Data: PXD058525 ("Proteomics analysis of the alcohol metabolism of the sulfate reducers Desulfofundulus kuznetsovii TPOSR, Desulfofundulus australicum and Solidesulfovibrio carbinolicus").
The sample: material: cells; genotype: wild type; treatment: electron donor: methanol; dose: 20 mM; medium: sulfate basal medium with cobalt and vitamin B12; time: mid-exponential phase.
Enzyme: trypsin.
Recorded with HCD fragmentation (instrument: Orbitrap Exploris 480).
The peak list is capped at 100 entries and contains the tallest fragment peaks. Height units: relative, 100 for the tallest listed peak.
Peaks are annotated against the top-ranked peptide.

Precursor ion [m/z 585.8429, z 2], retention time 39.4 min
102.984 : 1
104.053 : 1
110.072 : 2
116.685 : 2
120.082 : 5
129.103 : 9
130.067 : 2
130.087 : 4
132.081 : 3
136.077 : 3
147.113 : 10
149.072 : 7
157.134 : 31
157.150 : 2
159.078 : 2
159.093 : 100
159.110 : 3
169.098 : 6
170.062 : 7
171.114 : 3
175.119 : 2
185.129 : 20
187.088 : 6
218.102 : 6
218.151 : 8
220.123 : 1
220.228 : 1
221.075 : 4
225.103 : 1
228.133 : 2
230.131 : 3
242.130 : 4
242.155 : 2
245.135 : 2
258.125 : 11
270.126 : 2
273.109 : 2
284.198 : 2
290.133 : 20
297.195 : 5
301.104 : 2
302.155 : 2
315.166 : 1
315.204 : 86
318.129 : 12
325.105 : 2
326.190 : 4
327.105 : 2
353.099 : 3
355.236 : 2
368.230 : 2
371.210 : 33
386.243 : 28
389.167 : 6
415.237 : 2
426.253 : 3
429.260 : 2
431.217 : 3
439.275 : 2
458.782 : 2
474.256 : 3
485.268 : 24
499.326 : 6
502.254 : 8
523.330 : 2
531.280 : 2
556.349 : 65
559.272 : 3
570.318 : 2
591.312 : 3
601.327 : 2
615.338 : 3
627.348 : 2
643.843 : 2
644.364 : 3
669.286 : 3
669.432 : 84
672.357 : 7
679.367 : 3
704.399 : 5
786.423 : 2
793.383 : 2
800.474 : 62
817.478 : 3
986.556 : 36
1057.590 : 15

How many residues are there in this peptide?
Peptide length = 11 residues.

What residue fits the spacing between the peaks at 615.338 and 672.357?
A residue mass of 57.021, that of glycine (G), matches the observed gap of 57.019.

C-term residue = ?
Lysine, written K.

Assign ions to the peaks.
{"y1 +K": 147.113, "y2 +A": 218.151, "y3 +P": 315.204, "y4 +A": 386.243, "y5 +L": 499.326, "y6 +G": 556.349, "y7 +L": 669.432, "y8 +M": 800.474, "y9 +W": 986.556, "y10 +A": 1057.590, "b2 +LA": 185.129, "b3 +W": 371.210, "b4 +M": 502.254, "b5 +L": 615.338, "b6 +G": 672.357, "y1-H2O": 129.103, "y1-NH3": 130.087, "y3-H2O": 297.195, "y4-H2O": 368.230, "y9-NH3++": 485.268, "a2": 157.134, "a4": 474.256, "a6": 644.364, "int AP": 169.098, "int LG": 171.114, "int AW-CO": 230.131, "int ML": 245.135, "int AW": 258.125, "int LGL": 284.198, "int WM-CO": 290.133, "int MLG": 302.155, "int WM": 318.129, "int LGLA": 355.236, "int AWM": 389.167, "int MLGL": 415.237, "int WML": 431.217, "imm. M": 104.053, "imm. W": 159.093}

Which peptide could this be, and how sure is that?
LAWMLGLAPAK (99%)